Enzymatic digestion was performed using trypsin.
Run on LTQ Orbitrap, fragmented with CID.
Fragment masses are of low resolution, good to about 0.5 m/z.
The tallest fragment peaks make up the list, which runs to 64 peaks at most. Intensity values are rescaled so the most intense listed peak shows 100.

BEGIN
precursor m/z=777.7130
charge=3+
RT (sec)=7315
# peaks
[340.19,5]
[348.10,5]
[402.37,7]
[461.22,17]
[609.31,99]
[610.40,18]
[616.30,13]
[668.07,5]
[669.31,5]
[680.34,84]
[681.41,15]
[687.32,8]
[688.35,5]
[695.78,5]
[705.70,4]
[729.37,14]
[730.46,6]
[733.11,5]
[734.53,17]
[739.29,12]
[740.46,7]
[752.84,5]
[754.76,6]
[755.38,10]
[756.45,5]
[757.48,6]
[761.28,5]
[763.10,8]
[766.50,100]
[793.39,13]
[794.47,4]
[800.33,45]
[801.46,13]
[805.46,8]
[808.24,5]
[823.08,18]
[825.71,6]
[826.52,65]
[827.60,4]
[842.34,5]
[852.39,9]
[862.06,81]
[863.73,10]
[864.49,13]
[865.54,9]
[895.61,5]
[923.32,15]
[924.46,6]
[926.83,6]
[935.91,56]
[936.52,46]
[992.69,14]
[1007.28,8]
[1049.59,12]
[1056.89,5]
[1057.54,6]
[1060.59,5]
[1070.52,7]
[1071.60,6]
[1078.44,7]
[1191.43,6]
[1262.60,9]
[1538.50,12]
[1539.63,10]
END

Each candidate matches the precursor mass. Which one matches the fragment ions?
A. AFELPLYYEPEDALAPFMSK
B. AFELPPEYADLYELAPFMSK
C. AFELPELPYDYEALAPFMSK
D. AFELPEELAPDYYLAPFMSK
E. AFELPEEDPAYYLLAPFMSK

C. How many b and y ions does each candidate match? 12 for A, 10 for B, 16 for C, 12 for D and 13 for E.

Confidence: firm
Annotated peaks: b4 (461.22), y5 (609.31), y5+i (610.40), y6 (680.34), y6+i (681.41), b6 (687.32), b12^2 (734.53), y13-H2O^2 (757.48), y13^2 (766.50), y7 (793.39), y7+i (794.47), b7 (800.33), b7+i (801.46), y14^2 (823.08), b14^2 (826.52), b15^2 (862.06), y8 (864.49), y8+i (865.54), y16^2 (935.91), y17^2 (992.69), b18^2 (1049.59), y18^2 (1056.89), b9 (1060.59)